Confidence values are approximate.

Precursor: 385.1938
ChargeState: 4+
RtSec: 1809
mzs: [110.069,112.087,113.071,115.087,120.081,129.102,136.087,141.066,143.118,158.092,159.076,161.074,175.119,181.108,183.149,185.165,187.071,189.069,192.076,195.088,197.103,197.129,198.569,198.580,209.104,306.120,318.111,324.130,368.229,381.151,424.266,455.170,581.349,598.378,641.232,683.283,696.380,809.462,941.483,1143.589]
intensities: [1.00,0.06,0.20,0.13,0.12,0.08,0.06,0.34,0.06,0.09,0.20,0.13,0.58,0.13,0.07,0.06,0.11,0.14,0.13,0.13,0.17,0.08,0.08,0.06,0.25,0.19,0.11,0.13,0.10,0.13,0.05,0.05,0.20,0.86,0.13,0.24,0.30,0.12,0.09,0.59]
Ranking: {"ADAHGMEIDGRPIR": 0.90}
Modified residues: none | Calculated mass: 1536.7467 Da | Error: -0.4 ppm | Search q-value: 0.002
Peak identities:
imm(H) 110.069
y5 598.378
y10 1143.589
y1 175.119
y6-NH3 696.380
int(AH) 209.104
y5-NH3 581.349
a2 159.076
int(GM) 189.069
int(DAH) 324.130
int(HG) 195.088
int(GM-CO) 161.074
int(AH-CO) 181.108
int(DAHG) 381.151
y7-NH3 809.462
b2 187.071
int(GME) 318.111
y3-NH3 368.229
y1-NH3 158.092
imm(R-NH3) 112.087
int(GRPI) 424.266
int(HGME) 455.170

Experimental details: The material is from Schistosoma mansoni. Experimental condition: material: esophageal fragment; time: adult, 45 days after mouse infection. Digestion protease: trypsin.